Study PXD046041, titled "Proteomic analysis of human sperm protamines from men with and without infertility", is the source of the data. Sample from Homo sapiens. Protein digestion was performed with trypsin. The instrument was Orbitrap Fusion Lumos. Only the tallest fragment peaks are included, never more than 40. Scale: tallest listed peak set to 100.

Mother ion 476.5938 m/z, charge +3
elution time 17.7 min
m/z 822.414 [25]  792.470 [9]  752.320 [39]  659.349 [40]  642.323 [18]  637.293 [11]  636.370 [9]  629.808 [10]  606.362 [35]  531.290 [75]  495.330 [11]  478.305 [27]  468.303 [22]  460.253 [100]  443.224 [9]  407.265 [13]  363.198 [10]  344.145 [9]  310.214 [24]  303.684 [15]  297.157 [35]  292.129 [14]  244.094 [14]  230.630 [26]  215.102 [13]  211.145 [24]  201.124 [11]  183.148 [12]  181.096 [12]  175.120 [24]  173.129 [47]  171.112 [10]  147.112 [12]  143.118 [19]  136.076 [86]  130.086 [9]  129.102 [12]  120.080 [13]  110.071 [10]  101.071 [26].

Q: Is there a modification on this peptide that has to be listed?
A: No, none to report.

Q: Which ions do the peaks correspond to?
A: {"y1+ +R": 175.120, "y3+ +ST": 363.198, "y4+ +P": 460.253, "y4++": 230.630, "y5+ +A": 531.290, "y6+ +Q": 659.349, "y7+ +Y": 822.414, "b2+ +PI": 211.145, "b3+ +V": 310.214, "b4+ +P": 407.265, "b5+ +A": 478.305, "b6+ +Q": 606.362, "y4-NH3+": 443.224, "y6-NH3+": 642.323, "a2+": 183.148, "int(QY)": 292.129, "int(PAQ)": 297.157, "Imm-Q": 101.071, "Imm-Y": 136.076}

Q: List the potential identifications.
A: PIVPAQYQAPSTR
Certainty: very high

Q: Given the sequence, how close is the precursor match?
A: The calculated m/z is 476.5929, so the error is +1.9 ppm.

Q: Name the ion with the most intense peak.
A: The peak at m/z 460.253 comes from y4+, that is, the last 4 residues (PSTR), charge 1+.